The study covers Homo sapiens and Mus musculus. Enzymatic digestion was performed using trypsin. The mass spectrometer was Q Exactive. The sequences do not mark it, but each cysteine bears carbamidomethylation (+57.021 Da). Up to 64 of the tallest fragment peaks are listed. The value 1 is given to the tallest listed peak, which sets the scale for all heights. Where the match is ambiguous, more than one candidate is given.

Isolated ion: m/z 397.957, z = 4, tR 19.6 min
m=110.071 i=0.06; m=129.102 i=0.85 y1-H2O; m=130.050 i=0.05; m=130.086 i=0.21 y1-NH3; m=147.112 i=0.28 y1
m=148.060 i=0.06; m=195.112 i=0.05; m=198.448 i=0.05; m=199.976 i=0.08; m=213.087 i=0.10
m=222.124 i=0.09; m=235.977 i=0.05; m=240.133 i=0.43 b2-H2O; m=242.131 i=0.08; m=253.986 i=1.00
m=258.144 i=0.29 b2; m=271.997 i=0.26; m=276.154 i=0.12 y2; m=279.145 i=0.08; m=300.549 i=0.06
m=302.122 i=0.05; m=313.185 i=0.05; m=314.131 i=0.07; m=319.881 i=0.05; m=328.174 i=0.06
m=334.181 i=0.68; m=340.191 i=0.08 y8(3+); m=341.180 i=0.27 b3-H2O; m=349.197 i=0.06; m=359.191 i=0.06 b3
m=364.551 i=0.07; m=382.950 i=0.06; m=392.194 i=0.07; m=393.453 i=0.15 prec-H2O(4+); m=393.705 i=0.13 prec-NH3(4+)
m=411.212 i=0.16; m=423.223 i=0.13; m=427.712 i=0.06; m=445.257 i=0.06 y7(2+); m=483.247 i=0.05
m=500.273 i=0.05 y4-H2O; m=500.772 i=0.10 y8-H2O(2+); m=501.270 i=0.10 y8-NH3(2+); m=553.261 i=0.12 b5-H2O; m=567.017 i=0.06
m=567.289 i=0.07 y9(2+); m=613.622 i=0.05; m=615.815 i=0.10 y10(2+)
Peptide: EKTPDEKKDEIEK (confidence 0.99)
Monoisotopic mass: 1587.7992 Da; Bonds covered: 7 of 12; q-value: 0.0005; Protein's organism: Homo sapiens; Order not fixed by the main ion series: E1-K2, K7-I11